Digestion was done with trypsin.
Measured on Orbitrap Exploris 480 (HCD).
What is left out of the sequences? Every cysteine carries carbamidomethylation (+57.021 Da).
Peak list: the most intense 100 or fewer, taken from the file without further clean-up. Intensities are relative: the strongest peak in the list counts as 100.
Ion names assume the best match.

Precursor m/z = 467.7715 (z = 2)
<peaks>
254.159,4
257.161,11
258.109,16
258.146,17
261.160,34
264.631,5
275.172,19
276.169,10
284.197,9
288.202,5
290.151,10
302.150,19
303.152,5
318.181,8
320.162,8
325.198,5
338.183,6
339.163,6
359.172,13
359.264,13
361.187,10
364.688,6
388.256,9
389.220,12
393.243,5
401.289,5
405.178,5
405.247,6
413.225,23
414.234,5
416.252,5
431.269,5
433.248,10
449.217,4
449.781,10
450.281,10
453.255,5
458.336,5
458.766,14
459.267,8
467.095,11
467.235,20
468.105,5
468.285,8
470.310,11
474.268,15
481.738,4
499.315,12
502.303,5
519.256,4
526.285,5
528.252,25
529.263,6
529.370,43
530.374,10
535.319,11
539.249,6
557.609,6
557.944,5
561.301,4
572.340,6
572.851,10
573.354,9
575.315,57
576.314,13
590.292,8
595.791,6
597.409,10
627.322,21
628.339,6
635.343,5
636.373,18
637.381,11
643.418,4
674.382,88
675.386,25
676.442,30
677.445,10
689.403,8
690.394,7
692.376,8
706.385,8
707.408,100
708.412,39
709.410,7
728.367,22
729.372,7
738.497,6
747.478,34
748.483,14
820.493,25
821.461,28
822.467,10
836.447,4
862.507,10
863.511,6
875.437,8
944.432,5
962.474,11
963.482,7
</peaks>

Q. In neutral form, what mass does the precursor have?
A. Multiplying (m/z − 1.00728) by 2 gives a neutral mass of 933.528 Da.

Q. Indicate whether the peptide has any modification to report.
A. None to report.

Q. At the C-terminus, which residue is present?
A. Arginine, i.e. R.

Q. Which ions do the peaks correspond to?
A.
y(3): 361.187
y(4): 474.268
y(5): 575.315
y(6): 674.382
y(7): 821.461
b(2): 261.160
parent-H2O++: 458.766
parent-H2O++ isotope: 459.267
y(5) isotope: 576.314
y(6) isotope: 675.386
y(7) isotope: 822.467

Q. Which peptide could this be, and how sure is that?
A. LFVTLGER
Confidence: very strong, 99%
Further peaks fit a co-eluting peptide: PLLDSFTVDHTR, 3+, precursor 467.58. Ions: y(2) 276.169, y(3) 413.225, b(5) 526.285, y(4) 528.252, y(5) 627.322, y(6) 728.367, y(7) 875.437, y(8) 962.474